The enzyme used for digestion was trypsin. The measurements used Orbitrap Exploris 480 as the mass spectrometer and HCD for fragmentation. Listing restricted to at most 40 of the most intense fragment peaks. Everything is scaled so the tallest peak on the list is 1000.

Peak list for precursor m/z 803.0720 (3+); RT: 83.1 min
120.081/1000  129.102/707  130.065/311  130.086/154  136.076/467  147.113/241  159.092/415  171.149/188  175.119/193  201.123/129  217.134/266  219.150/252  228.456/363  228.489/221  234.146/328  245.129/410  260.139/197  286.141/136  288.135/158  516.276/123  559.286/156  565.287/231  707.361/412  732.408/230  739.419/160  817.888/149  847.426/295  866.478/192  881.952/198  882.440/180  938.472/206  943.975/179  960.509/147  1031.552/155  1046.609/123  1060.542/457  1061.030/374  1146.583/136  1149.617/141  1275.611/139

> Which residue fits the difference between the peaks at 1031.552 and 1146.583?
gap=115.031; residue=aspartate (D); residue mass=115.027

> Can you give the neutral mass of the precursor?
(m/z − 1.00728) × 3 = 2406.194 Da.

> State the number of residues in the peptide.
20 residues.

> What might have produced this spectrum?
WTPFIKDIMEDAIDNRLDSK
Match confidence: confident, 99%

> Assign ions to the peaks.
120.081 is immonium F; 129.102 is y1-H2O; 130.086 is y1-NH3; 147.113 is y1; 159.092 is immonium W; 217.134 is int PF-CO; 234.146 is y2; 245.129 is int PF; 260.139 is a2; 288.135 is b2; 516.276 is y9²⁺; 565.287 is y10-NH3²⁺; 707.361 is y18³⁺; 732.408 is y6; 817.888 is y14²⁺; 847.426 is y7; 881.952 is y15²⁺; 938.472 is y16²⁺; 960.509 is y8; 1031.552 is y9; 1060.542 is y18²⁺; 1146.583 is y10; 1275.611 is y11